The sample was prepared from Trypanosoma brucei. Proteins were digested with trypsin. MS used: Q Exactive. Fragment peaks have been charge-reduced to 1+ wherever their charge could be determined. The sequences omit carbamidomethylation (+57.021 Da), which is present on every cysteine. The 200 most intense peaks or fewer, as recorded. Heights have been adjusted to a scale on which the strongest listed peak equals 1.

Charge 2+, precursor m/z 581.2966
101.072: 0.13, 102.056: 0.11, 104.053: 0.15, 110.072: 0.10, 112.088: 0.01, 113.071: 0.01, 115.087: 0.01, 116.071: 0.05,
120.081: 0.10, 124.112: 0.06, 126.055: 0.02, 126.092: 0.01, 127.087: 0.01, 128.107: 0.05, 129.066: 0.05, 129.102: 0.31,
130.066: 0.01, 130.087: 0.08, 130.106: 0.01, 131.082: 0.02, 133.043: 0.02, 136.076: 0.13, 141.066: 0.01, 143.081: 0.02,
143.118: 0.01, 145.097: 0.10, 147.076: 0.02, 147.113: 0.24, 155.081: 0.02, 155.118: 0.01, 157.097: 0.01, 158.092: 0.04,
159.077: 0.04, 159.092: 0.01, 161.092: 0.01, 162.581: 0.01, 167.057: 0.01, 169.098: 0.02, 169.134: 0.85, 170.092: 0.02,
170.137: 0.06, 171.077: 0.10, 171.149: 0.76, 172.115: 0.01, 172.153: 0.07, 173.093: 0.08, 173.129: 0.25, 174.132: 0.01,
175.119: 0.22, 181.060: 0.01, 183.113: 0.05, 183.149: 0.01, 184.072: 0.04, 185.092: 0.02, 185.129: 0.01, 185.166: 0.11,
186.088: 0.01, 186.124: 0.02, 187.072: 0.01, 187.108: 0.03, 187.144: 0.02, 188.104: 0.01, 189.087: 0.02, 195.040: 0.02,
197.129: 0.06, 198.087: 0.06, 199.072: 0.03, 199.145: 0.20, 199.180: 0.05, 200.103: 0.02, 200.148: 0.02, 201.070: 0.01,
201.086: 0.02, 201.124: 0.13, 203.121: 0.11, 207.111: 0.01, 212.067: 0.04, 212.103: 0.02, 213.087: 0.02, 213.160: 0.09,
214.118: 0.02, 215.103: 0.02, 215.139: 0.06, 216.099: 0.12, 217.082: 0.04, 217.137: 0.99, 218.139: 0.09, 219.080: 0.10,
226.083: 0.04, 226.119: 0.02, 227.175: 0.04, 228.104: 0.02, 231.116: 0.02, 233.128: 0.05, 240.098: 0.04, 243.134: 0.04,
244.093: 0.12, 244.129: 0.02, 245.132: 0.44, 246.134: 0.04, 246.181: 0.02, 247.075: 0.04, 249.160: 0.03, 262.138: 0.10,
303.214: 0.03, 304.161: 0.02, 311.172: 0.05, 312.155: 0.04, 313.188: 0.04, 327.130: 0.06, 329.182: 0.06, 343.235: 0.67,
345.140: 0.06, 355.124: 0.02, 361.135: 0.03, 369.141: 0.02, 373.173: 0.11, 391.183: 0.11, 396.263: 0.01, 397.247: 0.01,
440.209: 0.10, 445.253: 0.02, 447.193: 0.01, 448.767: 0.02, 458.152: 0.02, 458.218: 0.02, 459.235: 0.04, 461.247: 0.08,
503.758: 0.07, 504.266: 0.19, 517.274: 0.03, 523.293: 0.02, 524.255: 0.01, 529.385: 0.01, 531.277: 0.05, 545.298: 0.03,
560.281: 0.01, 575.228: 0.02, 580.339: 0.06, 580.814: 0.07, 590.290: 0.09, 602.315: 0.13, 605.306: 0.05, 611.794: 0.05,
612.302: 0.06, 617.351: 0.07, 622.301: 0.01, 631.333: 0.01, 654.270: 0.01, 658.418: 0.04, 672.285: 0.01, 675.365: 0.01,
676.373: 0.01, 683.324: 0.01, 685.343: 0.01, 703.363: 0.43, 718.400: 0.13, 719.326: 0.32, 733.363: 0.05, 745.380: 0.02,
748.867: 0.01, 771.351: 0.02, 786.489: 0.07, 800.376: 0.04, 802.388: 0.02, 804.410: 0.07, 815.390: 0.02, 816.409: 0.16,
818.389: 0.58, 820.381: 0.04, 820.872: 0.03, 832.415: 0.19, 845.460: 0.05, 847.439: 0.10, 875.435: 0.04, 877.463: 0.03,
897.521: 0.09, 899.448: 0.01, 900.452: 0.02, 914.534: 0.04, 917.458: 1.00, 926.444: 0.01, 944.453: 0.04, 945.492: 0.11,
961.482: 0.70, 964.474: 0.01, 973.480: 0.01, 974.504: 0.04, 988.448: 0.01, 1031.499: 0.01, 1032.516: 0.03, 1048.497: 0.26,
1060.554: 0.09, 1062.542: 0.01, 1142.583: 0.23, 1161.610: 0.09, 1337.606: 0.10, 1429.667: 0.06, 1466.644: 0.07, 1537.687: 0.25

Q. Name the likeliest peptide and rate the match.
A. IMVDTGSDPVK
Posterior probability: 99%

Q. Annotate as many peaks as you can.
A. imm. M = 104.053; y1-H2O = 129.102; y1-NH3 = 130.087; y1-H2O isotope = 130.106; y1 = 147.113; a2 = 217.137; a2 isotope = 218.139; b2 = 245.132; b2 isotope = 246.134; y2 = 246.181; int DPV = 312.155; y3 = 343.235; int DTGS = 361.135; int VDTG = 373.173; int MVDT = 447.193; y5 = 545.298; b5 = 560.281; y6 = 602.315; y7 = 703.363; y8-H2O = 800.376; y8 = 818.389; y9-H2O = 899.448; y9 = 917.458; y10 = 1048.497

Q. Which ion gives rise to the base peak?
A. The peak at m/z 917.458 belongs to y9, i.e. the last 9 residues (VDTGSDPVK), charge 1+.

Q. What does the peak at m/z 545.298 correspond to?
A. The peak at m/z 545.298 comes from y5, that is, the last 5 residues (SDPVK), charge 1+.

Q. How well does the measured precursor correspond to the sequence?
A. The error is +3.4 ppm relative to the theoretical m/z of 581.2946.

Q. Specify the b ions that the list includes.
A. b2 and b5.